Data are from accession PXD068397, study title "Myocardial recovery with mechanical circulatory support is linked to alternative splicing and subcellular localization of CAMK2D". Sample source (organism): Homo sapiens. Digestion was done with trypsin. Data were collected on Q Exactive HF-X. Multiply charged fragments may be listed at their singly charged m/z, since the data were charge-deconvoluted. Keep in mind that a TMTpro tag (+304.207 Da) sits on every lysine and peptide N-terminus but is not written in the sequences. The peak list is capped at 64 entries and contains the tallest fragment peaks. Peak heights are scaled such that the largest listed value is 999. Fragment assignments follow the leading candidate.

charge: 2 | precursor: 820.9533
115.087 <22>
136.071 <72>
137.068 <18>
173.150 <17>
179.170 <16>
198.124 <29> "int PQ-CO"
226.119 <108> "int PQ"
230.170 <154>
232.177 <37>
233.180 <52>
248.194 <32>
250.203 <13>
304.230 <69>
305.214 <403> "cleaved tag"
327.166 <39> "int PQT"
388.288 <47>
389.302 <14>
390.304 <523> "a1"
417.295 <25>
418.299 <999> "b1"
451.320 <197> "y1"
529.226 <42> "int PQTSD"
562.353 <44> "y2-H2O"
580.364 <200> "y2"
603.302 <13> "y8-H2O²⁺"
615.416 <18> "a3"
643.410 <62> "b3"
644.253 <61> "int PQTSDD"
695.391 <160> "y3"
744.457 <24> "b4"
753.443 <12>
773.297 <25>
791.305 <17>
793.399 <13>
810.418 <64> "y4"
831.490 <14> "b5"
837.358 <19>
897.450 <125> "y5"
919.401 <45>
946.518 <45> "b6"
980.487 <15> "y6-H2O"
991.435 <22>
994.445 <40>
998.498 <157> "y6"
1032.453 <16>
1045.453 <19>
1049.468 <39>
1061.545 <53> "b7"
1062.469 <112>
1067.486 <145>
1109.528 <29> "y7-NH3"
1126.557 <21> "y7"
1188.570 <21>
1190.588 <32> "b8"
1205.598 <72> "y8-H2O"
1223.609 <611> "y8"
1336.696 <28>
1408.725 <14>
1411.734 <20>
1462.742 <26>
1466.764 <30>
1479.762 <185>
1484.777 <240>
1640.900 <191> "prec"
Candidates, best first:
  LPQTSDDEK (confidence 0.99)
Mods: only the fixed ones
Formula: C58[13C]14H119N13[15N]4O25
Precursor error: +0.4 ppm
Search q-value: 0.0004
Protein match: SRA stem-loop-interacting RNA-binding protein, mitochondrial (SLIRP, Q9GZT3)
Protein's organism: Homo sapiens
Precursor neutral mass: 1639.892 Da
Order not shown by the fragments: none